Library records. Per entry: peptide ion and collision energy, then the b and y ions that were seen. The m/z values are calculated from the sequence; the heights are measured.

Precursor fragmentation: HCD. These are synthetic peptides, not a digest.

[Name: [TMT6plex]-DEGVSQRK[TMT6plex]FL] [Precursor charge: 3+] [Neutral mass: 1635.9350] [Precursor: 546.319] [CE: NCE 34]
Product m/z, I(rel), Annotation
132.102, 95, y_1
279.170, 238, y_2
345.197, 999, b_1
396.768, 71, y_4^2
460.798, 166, y_5^2
474.240, 428, b_2
501.264, 380, b_7^2
504.314, 143, y_6^2
531.261, 856, b_3
553.848, 48, y_7^2
582.359, 761, y_8^2
630.330, 619, b_4
636.428, 357, y_3
646.880, 833, y_9^2
717.362, 190, b_5
845.420, 48, b_6
1007.620, 24, y_6
$$$$

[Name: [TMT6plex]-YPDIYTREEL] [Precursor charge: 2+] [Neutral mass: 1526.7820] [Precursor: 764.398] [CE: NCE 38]
Product m/z, I(rel), Annotation
132.102, 30, y_1
393.234, 999, b_1
490.286, 20, b_2
546.288, 60, y_4
569.808, 160, b_7^2
605.313, 779, b_3
634.330, 90, b_8^2
647.336, 60, y_5
698.851, 110, b_9^2
718.397, 390, b_4
810.399, 300, y_6
881.461, 220, b_5
923.483, 779, y_7
982.508, 70, b_6
1038.510, 80, y_8
1135.563, 869, y_9
$$$$

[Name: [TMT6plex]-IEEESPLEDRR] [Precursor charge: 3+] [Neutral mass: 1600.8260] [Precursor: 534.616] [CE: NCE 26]
Product m/z, I(rel), Annotation
166.114, 999, y_2^2
175.119, 130, y_1
223.627, 160, y_3^2
288.148, 10, y_4^2
331.220, 80, y_2
343.254, 40, b_1
393.217, 160, y_6^2
436.733, 350, y_7^2
446.247, 20, y_3
472.297, 80, b_2
501.254, 120, y_8^2
$$$$

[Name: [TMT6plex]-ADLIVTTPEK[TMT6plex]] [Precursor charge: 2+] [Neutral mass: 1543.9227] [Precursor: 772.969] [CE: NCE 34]
Product m/z, I(rel), Annotation
301.207, 200, b_1
376.276, 420, y_1
416.234, 999, b_2
505.318, 30, y_2
529.318, 549, b_3
602.371, 719, y_3
642.402, 519, b_4
703.419, 180, y_4
741.471, 280, b_5
804.466, 250, y_5
842.518, 100, b_6
903.535, 200, y_6
943.566, 70, b_7
1016.619, 70, y_7
1129.703, 60, y_8
1169.661, 10, b_9
1244.730, 20, y_9
$$$$

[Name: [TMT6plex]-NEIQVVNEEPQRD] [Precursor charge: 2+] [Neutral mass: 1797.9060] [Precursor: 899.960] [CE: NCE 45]
Product m/z, I(rel), Annotation
290.146, 90, y_2
344.213, 529, b_1
473.256, 999, b_2
515.257, 509, y_4
586.340, 470, b_3
644.300, 100, y_5
714.398, 669, b_4
773.342, 20, y_6
813.467, 230, b_5
912.535, 40, b_6
986.454, 50, y_8
1026.578, 30, b_7
1326.665, 30, y_11
$$$$

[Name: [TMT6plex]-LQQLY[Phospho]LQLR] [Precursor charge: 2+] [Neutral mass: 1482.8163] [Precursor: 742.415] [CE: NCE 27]
Product m/z, I(rel), Annotation
175.119, 999, y_1
288.203, 260, y_2
343.254, 829, b_1
416.262, 160, y_3
471.313, 699, b_2
529.346, 160, y_4
599.371, 230, b_3
712.456, 240, b_4
772.375, 230, y_5
885.459, 190, y_6
955.485, 270, b_5
1013.518, 110, y_7
1068.569, 160, b_6
1196.628, 280, b_7
1309.712, 380, b_8
$$$$